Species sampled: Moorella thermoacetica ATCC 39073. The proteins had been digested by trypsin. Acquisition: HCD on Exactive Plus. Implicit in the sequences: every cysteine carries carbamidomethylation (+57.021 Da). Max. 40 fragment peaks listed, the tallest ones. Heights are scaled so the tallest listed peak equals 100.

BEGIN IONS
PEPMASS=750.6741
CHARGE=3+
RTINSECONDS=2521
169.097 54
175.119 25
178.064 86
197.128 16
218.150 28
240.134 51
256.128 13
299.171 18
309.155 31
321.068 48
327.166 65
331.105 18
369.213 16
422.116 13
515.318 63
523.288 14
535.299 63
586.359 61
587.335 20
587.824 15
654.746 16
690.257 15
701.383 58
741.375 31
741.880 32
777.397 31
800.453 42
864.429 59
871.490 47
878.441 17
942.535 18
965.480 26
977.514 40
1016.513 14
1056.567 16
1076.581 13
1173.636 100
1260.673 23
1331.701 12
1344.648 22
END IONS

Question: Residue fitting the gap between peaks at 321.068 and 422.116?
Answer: The difference is 101.048, which corresponds to threonine (T), residue mass 101.048.

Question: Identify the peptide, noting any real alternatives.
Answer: CCTSFIHCQNAAVDAPSIAK (very high)

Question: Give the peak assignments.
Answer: 515.318 [y(5)] | 586.359 [y(6)] | 701.383 [y(7)] | 321.068 [b(2)] | 871.490 [y(9)] | 800.453 [y(8)] | 218.150 [y(2)] | 965.480 [y(18)^2+] | 1344.648 [y(13)] | 942.535 [y(10)] | 369.213 [int(APSI)] | 654.746 [b(10)^2+] | 1056.567 [y(11)] | 690.257 [b(11)^2+] | 422.116 [b(3)] | 256.128 [int(APS)]

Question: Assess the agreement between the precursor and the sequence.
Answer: We calculate m/z 750.6749, so the error is -1.0 ppm.

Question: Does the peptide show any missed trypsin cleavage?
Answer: No missed cleavages.